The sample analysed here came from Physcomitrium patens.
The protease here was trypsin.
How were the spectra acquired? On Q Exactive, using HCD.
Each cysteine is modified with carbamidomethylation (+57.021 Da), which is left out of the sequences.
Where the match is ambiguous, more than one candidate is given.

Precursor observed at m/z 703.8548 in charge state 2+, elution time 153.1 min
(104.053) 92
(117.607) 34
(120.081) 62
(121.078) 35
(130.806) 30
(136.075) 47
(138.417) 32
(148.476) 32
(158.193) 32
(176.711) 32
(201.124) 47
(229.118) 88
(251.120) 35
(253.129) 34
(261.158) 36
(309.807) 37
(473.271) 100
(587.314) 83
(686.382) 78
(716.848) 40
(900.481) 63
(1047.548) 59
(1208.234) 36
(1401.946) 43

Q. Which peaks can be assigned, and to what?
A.
m/z 473.271: y5+
m/z 587.314: y6+ +N
m/z 686.382: y7+ +V
m/z 900.481: y9+ +DV
m/z 1047.548: y10+ +F
m/z 229.118: b2+ +LD
m/z 201.124: a2+
m/z 104.053: imm M
m/z 120.081: imm F

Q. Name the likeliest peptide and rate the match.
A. LDMFDVVNPATGK [99%]

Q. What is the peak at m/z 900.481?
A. m/z: 900.481 | Ion: y9+ | Description: the last 9 residues (DVVNPATGK), charge 1+

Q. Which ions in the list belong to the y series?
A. y5, y6, y7, y9 and y10.

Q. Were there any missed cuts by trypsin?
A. No missed sites.

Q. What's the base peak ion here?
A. The peak at m/z 473.271 belongs to y5+, i.e. the last 5 residues (PATGK), charge 1+.